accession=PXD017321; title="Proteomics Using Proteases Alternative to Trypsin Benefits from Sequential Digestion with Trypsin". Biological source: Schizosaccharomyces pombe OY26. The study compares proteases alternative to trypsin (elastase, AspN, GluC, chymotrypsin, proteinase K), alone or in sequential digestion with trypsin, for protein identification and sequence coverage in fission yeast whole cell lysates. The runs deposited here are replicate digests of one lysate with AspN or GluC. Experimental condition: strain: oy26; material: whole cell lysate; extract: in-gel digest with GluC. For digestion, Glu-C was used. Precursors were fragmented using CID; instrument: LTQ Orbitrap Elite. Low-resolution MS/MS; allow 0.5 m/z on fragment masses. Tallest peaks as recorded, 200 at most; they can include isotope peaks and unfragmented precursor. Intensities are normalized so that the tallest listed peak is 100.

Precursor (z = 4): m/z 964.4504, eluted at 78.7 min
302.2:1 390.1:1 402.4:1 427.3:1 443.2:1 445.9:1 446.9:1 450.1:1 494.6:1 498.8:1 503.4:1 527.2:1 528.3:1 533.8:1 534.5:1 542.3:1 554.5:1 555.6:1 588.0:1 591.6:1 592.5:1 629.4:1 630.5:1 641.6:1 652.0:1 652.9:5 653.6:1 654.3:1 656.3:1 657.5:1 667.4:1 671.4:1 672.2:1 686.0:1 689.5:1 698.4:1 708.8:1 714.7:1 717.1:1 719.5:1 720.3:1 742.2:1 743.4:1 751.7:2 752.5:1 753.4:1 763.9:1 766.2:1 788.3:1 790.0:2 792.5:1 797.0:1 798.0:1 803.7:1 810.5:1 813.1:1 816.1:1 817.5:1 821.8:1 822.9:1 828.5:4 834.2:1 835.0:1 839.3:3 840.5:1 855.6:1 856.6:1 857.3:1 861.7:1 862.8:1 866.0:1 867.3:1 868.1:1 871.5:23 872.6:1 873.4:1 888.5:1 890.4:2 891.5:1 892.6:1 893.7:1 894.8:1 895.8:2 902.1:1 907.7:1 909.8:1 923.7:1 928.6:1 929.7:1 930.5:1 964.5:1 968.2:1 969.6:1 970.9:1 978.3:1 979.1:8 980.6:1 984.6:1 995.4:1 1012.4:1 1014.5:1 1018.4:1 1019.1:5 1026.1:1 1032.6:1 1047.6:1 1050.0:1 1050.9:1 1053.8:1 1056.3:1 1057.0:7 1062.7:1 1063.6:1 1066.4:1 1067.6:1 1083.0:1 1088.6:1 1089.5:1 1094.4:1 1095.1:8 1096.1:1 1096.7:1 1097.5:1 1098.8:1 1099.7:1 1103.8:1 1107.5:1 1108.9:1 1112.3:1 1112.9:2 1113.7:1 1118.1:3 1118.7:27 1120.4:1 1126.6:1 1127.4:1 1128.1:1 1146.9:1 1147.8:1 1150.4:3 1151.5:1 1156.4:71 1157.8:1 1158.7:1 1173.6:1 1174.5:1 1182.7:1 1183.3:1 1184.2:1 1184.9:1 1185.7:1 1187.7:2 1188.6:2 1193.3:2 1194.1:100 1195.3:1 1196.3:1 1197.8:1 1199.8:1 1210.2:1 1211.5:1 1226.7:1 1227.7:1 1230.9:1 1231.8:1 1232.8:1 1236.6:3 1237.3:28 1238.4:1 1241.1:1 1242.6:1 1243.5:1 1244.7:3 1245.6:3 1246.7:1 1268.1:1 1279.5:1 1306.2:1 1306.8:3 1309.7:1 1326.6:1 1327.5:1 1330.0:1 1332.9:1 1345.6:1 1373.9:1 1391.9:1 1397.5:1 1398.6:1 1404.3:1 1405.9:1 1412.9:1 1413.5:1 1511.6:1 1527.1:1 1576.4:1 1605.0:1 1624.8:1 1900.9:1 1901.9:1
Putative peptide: unidentified